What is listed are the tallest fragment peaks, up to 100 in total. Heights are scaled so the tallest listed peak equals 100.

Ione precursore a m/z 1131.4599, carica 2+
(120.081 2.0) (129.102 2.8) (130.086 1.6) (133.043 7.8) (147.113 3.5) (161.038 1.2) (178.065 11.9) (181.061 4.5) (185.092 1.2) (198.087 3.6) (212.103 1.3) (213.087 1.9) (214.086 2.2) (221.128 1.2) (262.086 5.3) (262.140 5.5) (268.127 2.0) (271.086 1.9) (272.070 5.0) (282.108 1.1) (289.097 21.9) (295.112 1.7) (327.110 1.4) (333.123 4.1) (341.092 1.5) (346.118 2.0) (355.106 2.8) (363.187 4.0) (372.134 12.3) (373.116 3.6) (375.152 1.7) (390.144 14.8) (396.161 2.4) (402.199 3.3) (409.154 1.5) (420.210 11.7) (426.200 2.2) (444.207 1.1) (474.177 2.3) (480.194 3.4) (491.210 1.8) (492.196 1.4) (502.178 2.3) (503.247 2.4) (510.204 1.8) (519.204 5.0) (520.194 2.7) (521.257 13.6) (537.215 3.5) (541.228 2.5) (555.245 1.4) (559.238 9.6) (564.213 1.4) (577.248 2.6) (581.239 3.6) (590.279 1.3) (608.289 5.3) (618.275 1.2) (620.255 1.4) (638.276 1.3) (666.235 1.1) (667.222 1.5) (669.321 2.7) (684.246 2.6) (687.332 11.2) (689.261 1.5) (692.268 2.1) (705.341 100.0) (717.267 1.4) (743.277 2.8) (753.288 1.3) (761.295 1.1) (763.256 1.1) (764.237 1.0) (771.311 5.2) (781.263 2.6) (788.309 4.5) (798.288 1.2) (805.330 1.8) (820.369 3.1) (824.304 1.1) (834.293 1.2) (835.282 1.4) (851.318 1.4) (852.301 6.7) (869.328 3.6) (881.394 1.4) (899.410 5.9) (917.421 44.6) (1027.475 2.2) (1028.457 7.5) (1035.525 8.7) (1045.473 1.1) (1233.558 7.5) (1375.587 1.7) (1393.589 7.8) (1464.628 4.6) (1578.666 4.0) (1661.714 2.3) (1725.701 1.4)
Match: C[+57.0215]QTFM[+15.9949]NAC[+57.0215]TSQPDPSTGTDK
Confidence: 99%
PTMs: carbamidomethylation on C1, oxidation on M5 and carbamidomethylation on C8 | Formula: C89H140N26O37S3 | Intensity explained: 80% | Observed mass: 2260.905 Da
Matched peaks: 705.34 -> y7, 917.42 -> y9, 289.10 -> b2, 390.14 -> b3, 521.26 -> y5, 372.13 -> b3-H2O, 420.21 -> y4, 687.33 -> y7-H2O, 559.24 -> int. PSTGTD, 1393.59 -> y13, 133.04 -> a1, 1028.46 -> y10-NH3, 1233.56 -> y12, 852.30 -> b7-NH3, 899.41 -> y9-H2O, 262.14 -> y2, 262.09 -> int. M[+15.9949]N, 608.29 -> y6, 519.20 -> b4-H2O, 272.07 -> b2-NH3, 1464.63 -> y14, 333.12 -> int. M[+15.9949]NA, 363.19 -> y3, 1578.67 -> y15, 373.12 -> b3-NH3, 869.33 -> b7, 147.11 -> y1, 537.22 -> b4, 480.19 -> int. FM[+15.9949]NA, 402.20 -> y4-H2O, 820.37 -> y8, 129.10 -> y1-H2O, 684.25 -> b5, 781.26 -> b6-NH3, 396.16 -> int. TFM[+15.9949], 503.25 -> y5-H2O, 1661.71 -> y16-CH4SO, 1027.48 -> y10-H2O, 120.08 -> immonium F, 346.12 -> int. NAC[+57.0215], 271.09 -> b2-H2O, 213.09 -> int. PD, 805.33 -> b7-CH4SO, 510.20 -> int. TFM[+15.9949]N, 1375.59 -> y13-H2O, 295.11 -> int. FM[+15.9949], 375.15 -> int. TGTD, 130.09 -> y1-NH3, 667.22 -> b5-NH3, 409.15 -> int. FM[+15.9949]N, 555.25 -> int. PDPSTG, 1725.70 -> y16, 851.32 -> b7-H2O, 590.28 -> y6-H2O, 798.29 -> b6, 185.09 -> int. PS, 666.24 -> b5-H2O, 444.21 -> int. PSTGT, 1045.47 -> y10

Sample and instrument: Species listed for the study: Spodoptera frugiperda and Trichoplusia ni. Protein digestion was performed with trypsin. The software merged each recognised isotope cluster into one peak at charge 1.